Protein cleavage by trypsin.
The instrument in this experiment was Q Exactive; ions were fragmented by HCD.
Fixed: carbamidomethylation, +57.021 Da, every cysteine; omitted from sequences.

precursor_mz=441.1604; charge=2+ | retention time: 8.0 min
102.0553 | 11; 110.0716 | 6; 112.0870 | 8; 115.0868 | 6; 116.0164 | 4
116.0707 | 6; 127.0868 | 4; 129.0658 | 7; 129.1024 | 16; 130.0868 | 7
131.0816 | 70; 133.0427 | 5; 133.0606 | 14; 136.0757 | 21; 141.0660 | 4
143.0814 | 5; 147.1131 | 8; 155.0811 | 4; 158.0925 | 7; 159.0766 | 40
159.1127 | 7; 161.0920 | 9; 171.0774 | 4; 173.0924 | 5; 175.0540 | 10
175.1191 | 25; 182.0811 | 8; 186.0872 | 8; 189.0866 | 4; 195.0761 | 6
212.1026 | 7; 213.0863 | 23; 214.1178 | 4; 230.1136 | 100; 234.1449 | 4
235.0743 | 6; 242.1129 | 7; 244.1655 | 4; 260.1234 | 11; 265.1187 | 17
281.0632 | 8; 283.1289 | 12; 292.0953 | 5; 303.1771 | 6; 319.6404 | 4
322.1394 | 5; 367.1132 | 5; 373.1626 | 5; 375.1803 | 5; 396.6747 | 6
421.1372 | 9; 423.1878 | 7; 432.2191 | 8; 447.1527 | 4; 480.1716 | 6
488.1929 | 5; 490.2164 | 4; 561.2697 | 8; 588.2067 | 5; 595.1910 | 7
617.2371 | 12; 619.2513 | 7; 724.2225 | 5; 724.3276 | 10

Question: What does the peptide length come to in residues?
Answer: 8 residues.

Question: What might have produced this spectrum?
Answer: M[+15.9949]SGECAPN (prob. 99%)

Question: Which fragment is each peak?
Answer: 133.0606 y1, 230.1136 y2, 235.0743 b2, 292.0953 b3, 421.1372 b4, 212.1026 y2-18, 213.0863 y2-17, 171.0774 b2-64, 588.2067 b6-64, 102.0553 imm E, 133.0427 imm C(cam)

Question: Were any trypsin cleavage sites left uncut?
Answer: No, none.

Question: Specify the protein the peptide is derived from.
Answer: Keratin, type II cytoskeletal 1 (KRT1, P04264), residues 493 to 500.

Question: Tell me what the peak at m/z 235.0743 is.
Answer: m/z 235.0743 is b2: the first 2 residues (MS), charge 1+.

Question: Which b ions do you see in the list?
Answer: b2, b3 and b4.